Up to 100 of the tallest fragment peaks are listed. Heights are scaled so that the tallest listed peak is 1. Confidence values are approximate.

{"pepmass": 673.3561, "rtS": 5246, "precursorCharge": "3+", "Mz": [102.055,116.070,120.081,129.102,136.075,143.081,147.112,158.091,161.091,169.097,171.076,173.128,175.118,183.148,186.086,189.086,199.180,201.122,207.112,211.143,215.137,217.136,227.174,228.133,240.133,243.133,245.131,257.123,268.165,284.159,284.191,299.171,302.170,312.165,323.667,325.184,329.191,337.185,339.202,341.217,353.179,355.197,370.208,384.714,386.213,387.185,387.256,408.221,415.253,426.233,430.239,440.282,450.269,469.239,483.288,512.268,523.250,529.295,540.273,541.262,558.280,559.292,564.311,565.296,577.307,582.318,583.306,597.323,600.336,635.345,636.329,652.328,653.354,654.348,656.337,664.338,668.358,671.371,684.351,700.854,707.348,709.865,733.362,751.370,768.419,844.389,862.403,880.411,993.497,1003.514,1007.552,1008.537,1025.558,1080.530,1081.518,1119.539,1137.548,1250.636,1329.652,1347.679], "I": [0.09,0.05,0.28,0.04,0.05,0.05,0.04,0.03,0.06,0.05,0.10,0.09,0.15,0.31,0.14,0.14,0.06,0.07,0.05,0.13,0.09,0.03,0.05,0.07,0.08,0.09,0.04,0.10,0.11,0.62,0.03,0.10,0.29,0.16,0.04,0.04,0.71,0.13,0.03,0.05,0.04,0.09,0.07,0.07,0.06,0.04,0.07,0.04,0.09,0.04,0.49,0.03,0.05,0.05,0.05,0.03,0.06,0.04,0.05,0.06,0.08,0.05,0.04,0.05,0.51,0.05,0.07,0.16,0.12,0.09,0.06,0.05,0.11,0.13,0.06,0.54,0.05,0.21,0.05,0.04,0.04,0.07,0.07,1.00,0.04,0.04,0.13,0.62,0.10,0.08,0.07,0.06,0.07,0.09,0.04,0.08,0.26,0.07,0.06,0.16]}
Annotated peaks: 175.118 is y(1) +R, 329.191 is y(3) +PG, 430.239 is y(4) +T, 577.307 is y(5) +F, 664.338 is y(6) +S, 751.370 is y(7) +S, 880.411 is y(8) +E, 993.497 is y(9) +L, 1080.530 is y(10) +S, 1137.548 is y(11) +G, 1250.636 is y(12) +I, 1347.679 is y(13) +P, 709.865 is y(14)++ +A, 189.086 is b(2) +ST, 302.170 is b(3) +L, 415.253 is b(4) +I, 529.295 is b(5) +N, 600.336 is b(6) +A, 671.371 is b(7) +A, 768.419 is b(8) +P, 1025.558 is b(11) +IGS, 158.091 is y(1)-NH3, 312.165 is y(3)-NH3, 207.112 is y(4)-NH3++, 559.292 is y(5)-H2O, 323.667 is y(6)-H2O++, 733.362 is y(7)-H2O, 862.403 is y(8)-H2O, 1119.539 is y(11)-H2O, 700.854 is y(14)-H2O++, 171.076 is b(2)-H2O, 284.159 is b(3)-H2O, 512.268 is b(5)-NH3, 582.318 is b(6)-H2O, 583.306 is b(6)-NH3, 653.354 is b(7)-H2O, 654.348 is b(7)-NH3, 1007.552 is b(11)-H2O, 1008.537 is b(11)-NH3, 161.091 is a(2), 387.256 is a(4), 143.081 is internal-AA, 169.097 is internal-AP, 173.128 is internal-SL-CO, 183.148 is internal-PI-CO, 186.086 is internal-NA, 199.180 is internal-LI-CO, 201.122 is internal-SL, 211.143 is internal-PI, 215.137 is internal-TL, 227.174 is internal-LI, 228.133 is internal-IN, 240.133 is internal-AAP, 243.133 is internal-LE, 257.123 is internal-NAA, 268.165 is internal-PIG, 299.171 is internal-INA, 339.202 is internal-APIG, 341.217 is internal-LIN, 355.197 is internal-PIGS, 370.208 is internal-INAA, 387.185 is internal-GSLE, 597.323 is internal-PIGSLE, 102.055 is Imm-E, 120.081 is Imm-F
Sequence: STLINAAPIGSLESSFTPGR 99%
Molecular formula: C88H144N24O30; Calculated monoisotopic mass: 2017.0480 Da; Mass error: -0.8 ppm; Bond coverage: 17 of 19; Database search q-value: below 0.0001; Taxon: Marchantia polymorpha; Observed mass: 2017.046 Da; Residues the ladder does not order: S1-T2, P18-G19

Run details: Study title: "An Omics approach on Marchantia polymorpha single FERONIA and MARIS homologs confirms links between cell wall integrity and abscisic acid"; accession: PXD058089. This one is from Marchantia polymorpha. Experimental condition: run type: fraction series; material: thallus with rhizoids; pooled conditions: Tak-1, Tak-2, Mpfer-1, Mpmri-1; extract: strong cation exchange fractionation; fraction: SCX fraction 8. The proteins had been digested by trypsin. Mass spectrometer: Q Exactive Plus. Fragmentation method: HCD.